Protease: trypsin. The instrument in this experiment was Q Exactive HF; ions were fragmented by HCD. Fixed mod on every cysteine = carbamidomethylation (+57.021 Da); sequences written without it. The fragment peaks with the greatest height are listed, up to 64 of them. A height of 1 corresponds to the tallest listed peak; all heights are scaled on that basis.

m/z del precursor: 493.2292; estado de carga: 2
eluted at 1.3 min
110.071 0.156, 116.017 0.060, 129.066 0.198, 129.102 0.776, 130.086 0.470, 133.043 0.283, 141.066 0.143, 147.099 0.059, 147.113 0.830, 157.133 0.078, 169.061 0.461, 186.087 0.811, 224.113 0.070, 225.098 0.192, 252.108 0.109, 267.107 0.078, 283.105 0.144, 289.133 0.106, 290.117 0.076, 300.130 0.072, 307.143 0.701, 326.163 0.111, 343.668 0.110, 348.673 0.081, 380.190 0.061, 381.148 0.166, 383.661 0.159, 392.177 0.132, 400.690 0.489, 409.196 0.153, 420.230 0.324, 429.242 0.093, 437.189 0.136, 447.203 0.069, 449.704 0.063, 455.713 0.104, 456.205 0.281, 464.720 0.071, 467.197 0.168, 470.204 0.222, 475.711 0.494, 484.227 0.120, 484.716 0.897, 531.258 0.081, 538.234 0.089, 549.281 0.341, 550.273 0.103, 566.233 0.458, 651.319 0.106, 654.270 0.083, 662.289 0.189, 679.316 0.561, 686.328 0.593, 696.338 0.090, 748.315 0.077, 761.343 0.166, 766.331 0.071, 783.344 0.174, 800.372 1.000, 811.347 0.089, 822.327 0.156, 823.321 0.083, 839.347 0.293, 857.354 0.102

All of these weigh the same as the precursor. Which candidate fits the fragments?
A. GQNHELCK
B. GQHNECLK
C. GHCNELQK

The answer is A. Ion matches (b and y): 14 for A, 10 for B and 3 for C.

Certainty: 99%
Ion assignments:
110.071 H immonium
129.102 y1-H2O
130.086 y1-NH3
133.043 C(cam) immonium
147.113 y1
169.061 b2-NH3
186.087 b2
224.113 NH-CO internal
252.108 NH internal
267.107 HE internal
283.105 b3-NH3
289.133 y2-H2O
290.117 y2-NH3
300.130 b3
307.143 y2
343.668 y5 2+
380.190 HEL internal
392.177 y6-NH3 2+
400.690 y6 2+
409.196 a4
420.230 y3
437.189 b4
455.713 y7-H2O 2+
456.205 y7-NH3 2+
464.720 y7 2+
484.227 p-H2O 2+
484.716 p-NH3 2+
531.258 y4-H2O
538.234 a5
566.233 b5
651.319 a6
662.289 b6-NH3
679.316 b6
686.328 y5
783.344 y6-NH3
800.372 y6
811.347 a7
822.327 b7-NH3
839.347 b7